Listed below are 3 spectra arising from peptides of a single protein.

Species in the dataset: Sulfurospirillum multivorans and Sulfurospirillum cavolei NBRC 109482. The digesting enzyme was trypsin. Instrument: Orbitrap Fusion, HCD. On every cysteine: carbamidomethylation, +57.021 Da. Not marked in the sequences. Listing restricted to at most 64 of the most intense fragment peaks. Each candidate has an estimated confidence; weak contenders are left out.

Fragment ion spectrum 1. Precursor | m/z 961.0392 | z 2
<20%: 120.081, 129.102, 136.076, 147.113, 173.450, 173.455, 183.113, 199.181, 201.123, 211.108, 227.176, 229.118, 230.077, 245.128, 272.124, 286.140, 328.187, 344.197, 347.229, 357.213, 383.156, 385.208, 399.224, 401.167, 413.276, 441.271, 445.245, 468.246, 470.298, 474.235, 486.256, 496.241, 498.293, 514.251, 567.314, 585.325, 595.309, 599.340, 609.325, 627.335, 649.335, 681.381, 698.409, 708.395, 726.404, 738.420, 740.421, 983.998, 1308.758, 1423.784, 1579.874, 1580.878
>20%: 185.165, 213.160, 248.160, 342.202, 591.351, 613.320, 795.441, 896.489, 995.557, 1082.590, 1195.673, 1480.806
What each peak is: 591.351 = y5 | 1082.590 = y10 | 342.202 = b3 | 1195.673 = y11 | 213.160 = b2 | 896.489 = y8 | 185.165 = a2 | 795.441 = y7 | 613.320 = b6 | 1480.806 = y14 | 248.160 = y2 | 995.557 = y9 | 726.404 = b7 | 229.118 = int(VE) | 401.167 = int(EVGD) | 399.224 = int(GDII) | 498.293 = b5 | 201.123 = int(IS) | 1308.758 = y12 | 738.420 = y6 | 441.271 = b4 | 347.229 = y3 | 344.197 = int(PFV) | 385.208 = int(VEVG) | 245.128 = int(FP) | 120.081 = immonium F | 286.140 = int(EVG) | 698.409 = a7 | 272.124 = int(VGD) | 1423.784 = y13 | 413.276 = a4 | 595.309 = b6-H2O | 1580.878 = y15 iso1 | 445.245 = int(PFVT) | 227.176 = int(II) | 183.113 = int(IS-H2O) | 129.102 = y1-H2O | 147.113 = y1 | 1579.874 = y15 | 199.181 = int(II-CO) | 470.298 = a5 | 708.395 = b7-H2O | 328.187 = int(VEV) | 211.108 = int(VE-H2O) | 585.325 = a6
Rank 1: LVEVGDIISVTGFPFVTK (99%)

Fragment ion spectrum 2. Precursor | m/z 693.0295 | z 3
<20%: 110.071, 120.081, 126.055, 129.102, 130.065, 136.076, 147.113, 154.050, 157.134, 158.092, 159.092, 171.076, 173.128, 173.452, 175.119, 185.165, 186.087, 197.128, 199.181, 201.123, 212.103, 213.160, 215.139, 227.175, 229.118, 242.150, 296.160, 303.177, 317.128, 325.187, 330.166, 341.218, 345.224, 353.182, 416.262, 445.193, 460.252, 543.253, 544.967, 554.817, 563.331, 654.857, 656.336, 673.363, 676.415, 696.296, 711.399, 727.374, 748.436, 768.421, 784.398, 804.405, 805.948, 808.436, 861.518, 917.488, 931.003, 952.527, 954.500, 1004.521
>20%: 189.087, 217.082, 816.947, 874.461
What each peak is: 816.947 = y14++ | 217.082 = b2 | 189.087 = a2 | 874.461 = y15++ | 931.003 = y16++ | 654.857 = y11++ | 120.081 = immonium F | 768.421 = y13++ | 711.399 = y12++ | 212.103 = int(PN) | 175.119 = y1 | 554.817 = y9++ | 676.415 = y6 | 201.123 = int(ID-CO) | 808.436 = y14-NH3++ | 563.331 = y5 | 158.092 = y1-NH3 | 229.118 = int(ID) | 330.166 = b3 | 242.150 = int(IAG) | 445.193 = b4 | 416.262 = y4 | 303.177 = y3 | 325.187 = int(PNI) | 952.527 = y8
Rank 1: SEIDPNIAERFELFIAGR (99%)

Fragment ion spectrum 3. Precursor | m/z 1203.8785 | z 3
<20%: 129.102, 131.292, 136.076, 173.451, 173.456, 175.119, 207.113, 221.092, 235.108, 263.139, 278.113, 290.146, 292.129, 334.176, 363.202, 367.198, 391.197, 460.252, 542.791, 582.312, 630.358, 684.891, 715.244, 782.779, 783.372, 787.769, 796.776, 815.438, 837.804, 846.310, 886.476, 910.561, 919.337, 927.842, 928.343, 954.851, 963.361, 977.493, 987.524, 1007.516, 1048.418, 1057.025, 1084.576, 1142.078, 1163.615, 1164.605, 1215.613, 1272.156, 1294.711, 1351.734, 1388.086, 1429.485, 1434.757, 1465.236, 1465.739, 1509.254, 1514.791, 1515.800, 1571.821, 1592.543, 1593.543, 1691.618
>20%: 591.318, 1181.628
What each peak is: 1181.628 = y12 | 591.318 = y12++ | 136.076 = immonium Y | 796.776 = b14++ | 846.310 = b15++ | 1351.734 = y14 | 715.244 = b13++ | 928.343 = b16++ iso1 | 815.438 = y8 | 963.361 = b17++ | 1084.576 = y11 | 1571.821 = y16 | 542.791 = y11++ | 1164.605 = y12-NH3 | 235.108 = int(YA) | 927.842 = b16++ | 175.119 = y1 | 630.358 = y6 | 1163.615 = y12-H2O | 1294.711 = y13 | 460.252 = y4 | 1429.485 = b13 | 837.804 = b15-NH3++ | 207.113 = int(YA-CO) | 787.769 = b14-H2O++ | 278.113 = int(GYG) | 886.476 = y9 | 919.337 = b16-NH3++ | 391.197 = int(LGYG) | 334.176 = int(VYA) | 987.524 = y10 | 290.146 = y2 | 954.851 = b17-NH3++ | 263.139 = int(YV) | 1691.618 = b15 | 367.198 = int(PPTA) | 1593.543 = b14 iso1 | 221.092 = int(GY) | 1515.800 = y15 iso1 | 582.312 = y12-H2O++ | 1592.543 = b14 | 1514.791 = y15 | 1048.418 = b19++
Rank 1: NAGDDEAHEMDEDYVYALGYGLPPTAGQGLGIDR (99%)

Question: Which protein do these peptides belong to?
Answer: Lysine--tRNA ligase (lysS, A0AA86DXG0, Sulfurospirillum multivorans).

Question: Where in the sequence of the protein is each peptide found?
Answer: LVEVGDIISVTGFPFVTK (106-123), SEIDPNIAERFELFIAGR (394-411), NAGDDEAHEMDEDYVYALGYGLPPTAGQGLGIDR (438-471).

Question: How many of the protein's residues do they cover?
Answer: 14% of the protein: 70 of 508 residues.